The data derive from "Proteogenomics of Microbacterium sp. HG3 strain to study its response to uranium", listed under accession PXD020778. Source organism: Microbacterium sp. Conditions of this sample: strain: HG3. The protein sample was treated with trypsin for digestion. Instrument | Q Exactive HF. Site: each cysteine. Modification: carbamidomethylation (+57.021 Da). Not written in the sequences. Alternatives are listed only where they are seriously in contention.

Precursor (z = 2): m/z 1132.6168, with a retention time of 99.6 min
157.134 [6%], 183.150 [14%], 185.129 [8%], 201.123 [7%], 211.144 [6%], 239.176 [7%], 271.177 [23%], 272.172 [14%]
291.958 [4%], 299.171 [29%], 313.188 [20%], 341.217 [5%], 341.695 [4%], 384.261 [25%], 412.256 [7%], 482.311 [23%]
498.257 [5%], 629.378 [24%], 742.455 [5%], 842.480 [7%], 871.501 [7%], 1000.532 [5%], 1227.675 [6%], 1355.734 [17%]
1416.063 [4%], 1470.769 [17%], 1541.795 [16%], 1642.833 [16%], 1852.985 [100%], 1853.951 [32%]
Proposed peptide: IAAGVPITADQQVEEIFPLPR - 0.99
Mods: none
Molecular formula: C103H166N26O31
Share of listed intensity explained: 79%
Measured neutral mass: 2263.219 Da
Stretches of unproven order: I1-A2, A3-G4, P6-I7, Q12-E14, P18-L19, P20-R21
Identified fragments: a2 (157.134) | int. PI-CO (183.150) | b2 (185.129) | int. PI (211.144) | y2 (272.172) | int. AAGV (299.171) | b4 (313.188) | a5 (384.261) | b5 (412.256) | y4 (482.311) | int. PITAD (498.257) | y5 (629.378) | y6 (742.455) | y7 (871.501) | y10 (1227.675) | y11 (1355.734) | y12 (1470.769) | y13 (1541.795) | y14 (1642.833) | y16 (1852.985)